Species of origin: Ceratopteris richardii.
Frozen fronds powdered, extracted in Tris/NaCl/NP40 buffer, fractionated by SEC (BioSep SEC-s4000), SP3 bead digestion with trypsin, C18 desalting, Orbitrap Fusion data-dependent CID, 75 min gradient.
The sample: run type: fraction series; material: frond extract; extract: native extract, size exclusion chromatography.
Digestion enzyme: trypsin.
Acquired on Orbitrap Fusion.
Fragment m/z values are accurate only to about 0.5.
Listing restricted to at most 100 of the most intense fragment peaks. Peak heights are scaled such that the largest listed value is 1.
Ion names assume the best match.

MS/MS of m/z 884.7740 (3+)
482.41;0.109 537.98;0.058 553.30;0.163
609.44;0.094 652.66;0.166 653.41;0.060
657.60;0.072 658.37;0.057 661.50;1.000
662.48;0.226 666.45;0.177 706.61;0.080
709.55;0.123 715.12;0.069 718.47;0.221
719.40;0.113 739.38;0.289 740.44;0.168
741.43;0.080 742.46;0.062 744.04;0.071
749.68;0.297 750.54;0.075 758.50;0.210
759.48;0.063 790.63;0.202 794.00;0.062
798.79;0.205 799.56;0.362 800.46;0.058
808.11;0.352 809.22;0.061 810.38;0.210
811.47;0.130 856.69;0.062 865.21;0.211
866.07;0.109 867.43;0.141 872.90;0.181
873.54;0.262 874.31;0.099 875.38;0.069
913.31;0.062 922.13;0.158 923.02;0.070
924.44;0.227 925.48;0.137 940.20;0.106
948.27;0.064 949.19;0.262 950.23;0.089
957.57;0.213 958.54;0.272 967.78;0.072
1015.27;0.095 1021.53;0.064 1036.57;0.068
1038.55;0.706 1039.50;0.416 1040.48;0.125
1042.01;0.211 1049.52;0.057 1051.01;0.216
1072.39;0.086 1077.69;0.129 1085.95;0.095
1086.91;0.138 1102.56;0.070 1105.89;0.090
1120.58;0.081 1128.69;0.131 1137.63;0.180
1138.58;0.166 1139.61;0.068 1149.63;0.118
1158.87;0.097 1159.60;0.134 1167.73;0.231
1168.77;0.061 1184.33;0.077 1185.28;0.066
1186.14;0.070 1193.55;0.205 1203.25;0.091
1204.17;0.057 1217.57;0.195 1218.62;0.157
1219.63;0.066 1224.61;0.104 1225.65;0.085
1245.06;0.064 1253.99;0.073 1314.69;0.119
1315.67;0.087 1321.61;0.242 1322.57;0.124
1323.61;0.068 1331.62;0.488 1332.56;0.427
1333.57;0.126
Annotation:
553.30  y5
609.44  b11^2
661.50  y12^2
666.45  b12^2
718.47  y13^2
739.38  y6
740.44  y6 iso1
758.50  b14^2
808.11  b15^2
810.38  y7
811.47  y7 iso1
922.13  b17^2
924.44  y8
925.48  y8 iso1
957.57  b18^2
958.54  y17^2
1015.27  y18^2
1021.53  y9-17
1038.55  y9
1039.50  y9 iso1
1051.01  b19^2
1085.95  b20^2
1102.56  b10
1128.69  y20^2
1137.63  y10
1167.73  b21^2
1193.55  y21^2
1203.25  b22^2
1217.57  b11
1218.62  b11 iso1
1224.61  y11
1225.65  y11 iso1
1321.61  y12
1322.57  y12 iso1
1331.62  b12
1332.56  b12 iso1
Possible peptides:
1) GPLENLLDHLDNPSVNNAWAYATK	almost certain
Modifications: none
Intensity explained: 54%
Bond coverage: 17 of 23
Protein match: Chlorophyll a-b binding protein, chloroplastic (KP509_12G001900, A0A8T2TKL3)
Residues: 230-253
Species: Ceratopteris richardii
Observed mass: 2651.300 Da
Order taken from the database: G1-L3, N5-L6, D8-L10, T23-K24